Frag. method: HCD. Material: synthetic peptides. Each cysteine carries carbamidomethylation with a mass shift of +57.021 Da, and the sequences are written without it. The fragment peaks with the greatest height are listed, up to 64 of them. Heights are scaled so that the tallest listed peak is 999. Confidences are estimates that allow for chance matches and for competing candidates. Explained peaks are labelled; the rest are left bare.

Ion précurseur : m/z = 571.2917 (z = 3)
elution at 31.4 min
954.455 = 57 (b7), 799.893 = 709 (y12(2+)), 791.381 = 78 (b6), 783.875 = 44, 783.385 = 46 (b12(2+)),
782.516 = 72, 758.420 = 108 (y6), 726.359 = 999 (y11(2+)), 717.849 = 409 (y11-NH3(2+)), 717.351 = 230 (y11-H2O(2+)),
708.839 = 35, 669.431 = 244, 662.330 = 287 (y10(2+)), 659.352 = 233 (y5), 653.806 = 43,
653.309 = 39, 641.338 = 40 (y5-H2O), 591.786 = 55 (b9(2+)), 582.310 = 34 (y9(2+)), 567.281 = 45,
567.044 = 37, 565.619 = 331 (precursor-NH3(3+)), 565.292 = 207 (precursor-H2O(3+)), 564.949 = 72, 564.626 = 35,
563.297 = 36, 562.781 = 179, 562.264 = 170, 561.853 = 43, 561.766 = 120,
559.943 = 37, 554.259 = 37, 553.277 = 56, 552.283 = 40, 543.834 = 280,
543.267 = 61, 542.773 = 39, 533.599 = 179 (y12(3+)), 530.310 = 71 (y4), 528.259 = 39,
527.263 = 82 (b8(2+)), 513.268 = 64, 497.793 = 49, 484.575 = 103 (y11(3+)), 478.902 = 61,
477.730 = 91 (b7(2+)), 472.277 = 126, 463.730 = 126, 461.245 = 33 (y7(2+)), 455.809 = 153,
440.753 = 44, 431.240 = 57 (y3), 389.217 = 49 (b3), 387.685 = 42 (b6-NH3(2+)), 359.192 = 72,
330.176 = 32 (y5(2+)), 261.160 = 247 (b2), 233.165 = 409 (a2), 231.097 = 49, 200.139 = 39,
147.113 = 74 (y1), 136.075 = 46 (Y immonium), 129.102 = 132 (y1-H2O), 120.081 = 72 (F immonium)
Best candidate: IFQCNKYVEVFHK [0.99]
Modified residues: only the fixed ones | Elemental formula: C80H118N20O20S | Calculated monoisotopic mass: 1710.8552 Da | Bonds covered: 10 of 12 | Precursor neutral mass: 1710.853 Da